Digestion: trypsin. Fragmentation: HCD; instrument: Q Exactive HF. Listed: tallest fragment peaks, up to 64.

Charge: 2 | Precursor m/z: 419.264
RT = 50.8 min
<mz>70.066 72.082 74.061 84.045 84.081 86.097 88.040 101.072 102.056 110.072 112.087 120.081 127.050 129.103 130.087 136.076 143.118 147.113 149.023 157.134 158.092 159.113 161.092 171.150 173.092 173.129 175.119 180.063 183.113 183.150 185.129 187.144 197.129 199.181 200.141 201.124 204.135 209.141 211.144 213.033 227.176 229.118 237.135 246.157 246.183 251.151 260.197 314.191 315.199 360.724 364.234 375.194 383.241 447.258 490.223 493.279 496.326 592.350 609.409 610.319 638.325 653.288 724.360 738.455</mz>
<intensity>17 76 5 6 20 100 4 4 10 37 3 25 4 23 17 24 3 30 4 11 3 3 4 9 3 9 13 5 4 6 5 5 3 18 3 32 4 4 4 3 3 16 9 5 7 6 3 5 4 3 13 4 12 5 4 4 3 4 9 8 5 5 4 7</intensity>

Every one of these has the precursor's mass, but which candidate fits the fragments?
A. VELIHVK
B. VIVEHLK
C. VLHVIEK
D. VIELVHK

Selected: A, VELIHVK. Per candidate, the matched b and y ions number 8 for A, 3 for B, 2 for C and 4 for D.

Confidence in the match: 99%
Assignments: [(72.08, "imm(V)"), (84.05, "imm(E-H2O)"), (84.08, "imm(K-NH3)"), (86.10, "imm(L/I)"), (102.06, "imm(E)"), (110.07, "imm(H)"), (129.10, "y1-H2O"), (130.09, "y1-NH3"), (147.11, "y1"), (199.18, "internal LI-CO"), (201.12, "a2"), (209.14, "internal HV-CO"), (227.18, "internal LI"), (229.12, "b2"), (237.14, "internal HV"), (246.18, "y2"), (251.15, "internal IH"), (360.72, "y6-H2O++"), (364.23, "internal LIH"), (383.24, "y3"), (493.28, "internal ELIH"), (496.33, "y4"), (592.35, "b5"), (609.41, "y5"), (738.46, "y6")]